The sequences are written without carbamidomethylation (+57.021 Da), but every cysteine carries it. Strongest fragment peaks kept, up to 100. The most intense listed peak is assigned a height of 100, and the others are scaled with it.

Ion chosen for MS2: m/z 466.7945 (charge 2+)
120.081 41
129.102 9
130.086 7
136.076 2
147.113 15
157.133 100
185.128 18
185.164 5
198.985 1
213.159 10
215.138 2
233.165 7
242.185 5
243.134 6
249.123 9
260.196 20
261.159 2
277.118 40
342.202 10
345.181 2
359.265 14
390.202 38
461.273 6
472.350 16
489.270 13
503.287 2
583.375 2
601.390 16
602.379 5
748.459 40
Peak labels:
y1 +K	147.11
y2 +L	260.20
y3 +V	359.27
y4 +I	472.35
y5 +E	601.39
y6 +F	748.46
b2 +AI	185.13
y1-H2O	129.10
y1-NH3	130.09
y2-H2O	242.19
y5-H2O	583.38
a2	157.13
internal IV-CO	185.16
internal IV	213.16
internal EI-CO	215.14
internal IF-CO	233.17
internal EI	243.13
internal FE-CO	249.12
internal IF	261.16
internal FE	277.12
internal EIV	342.20
internal IFE	390.20
internal FEIV	489.27
internal IFEI	503.29
immonium F	120.08
Interpretation: AIFEIVLK
Probability: 50%
Could also be: ALFEIVLK (prob. 50%)
These differ only by I and L, which have the same mass.
Measured neutral mass: 931.574 Da

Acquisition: The protease here was trypsin. For these measurements the instrument was Q Exactive.